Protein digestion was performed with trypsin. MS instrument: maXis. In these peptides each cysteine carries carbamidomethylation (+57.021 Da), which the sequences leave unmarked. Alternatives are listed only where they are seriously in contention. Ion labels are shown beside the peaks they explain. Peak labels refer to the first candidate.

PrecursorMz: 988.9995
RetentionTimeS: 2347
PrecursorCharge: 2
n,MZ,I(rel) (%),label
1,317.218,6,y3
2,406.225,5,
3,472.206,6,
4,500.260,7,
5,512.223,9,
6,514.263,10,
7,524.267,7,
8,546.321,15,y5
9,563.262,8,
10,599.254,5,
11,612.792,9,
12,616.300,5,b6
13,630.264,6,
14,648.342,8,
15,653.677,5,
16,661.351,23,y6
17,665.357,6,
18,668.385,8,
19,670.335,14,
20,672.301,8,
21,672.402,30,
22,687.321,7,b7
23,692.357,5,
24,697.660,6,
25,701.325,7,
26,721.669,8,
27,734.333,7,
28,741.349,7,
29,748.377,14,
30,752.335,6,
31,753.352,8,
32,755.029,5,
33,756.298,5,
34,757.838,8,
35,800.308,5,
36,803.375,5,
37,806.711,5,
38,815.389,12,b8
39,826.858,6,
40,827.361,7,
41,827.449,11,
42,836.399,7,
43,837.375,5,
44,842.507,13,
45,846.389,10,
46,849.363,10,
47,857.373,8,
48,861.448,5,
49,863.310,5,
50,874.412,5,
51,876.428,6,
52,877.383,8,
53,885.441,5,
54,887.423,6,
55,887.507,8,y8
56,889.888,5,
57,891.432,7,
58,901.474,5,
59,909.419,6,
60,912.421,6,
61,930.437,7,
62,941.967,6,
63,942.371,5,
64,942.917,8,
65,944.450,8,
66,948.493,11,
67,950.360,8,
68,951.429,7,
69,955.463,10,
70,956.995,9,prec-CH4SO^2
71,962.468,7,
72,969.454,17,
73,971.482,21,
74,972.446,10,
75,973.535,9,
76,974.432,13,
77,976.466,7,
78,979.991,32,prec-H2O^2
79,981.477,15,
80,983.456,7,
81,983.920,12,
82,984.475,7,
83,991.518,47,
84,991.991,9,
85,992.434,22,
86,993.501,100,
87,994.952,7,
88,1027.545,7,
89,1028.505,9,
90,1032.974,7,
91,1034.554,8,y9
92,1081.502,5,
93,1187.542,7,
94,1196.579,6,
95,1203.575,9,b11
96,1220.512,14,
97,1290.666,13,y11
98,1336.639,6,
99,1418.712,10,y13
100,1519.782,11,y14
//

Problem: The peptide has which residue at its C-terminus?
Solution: K, that is, lysine.

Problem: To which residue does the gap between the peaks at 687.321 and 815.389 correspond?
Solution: Difference 128.068, in line with glutamine (Q) (residue mass 128.059).

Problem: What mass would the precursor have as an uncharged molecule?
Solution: Multiplying (m/z − 1.00728) by 2 gives a neutral mass of 1975.984 Da.

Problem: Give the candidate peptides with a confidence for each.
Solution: QLSETGAQQM(+15.99)LLDTQAVK, 0.99

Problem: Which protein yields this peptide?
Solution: Vacuolar protein sorting-associated protein 53 A (VPS53, Q0WQF4), residues 644 to 661 (other genes whose proteins hold it: 3).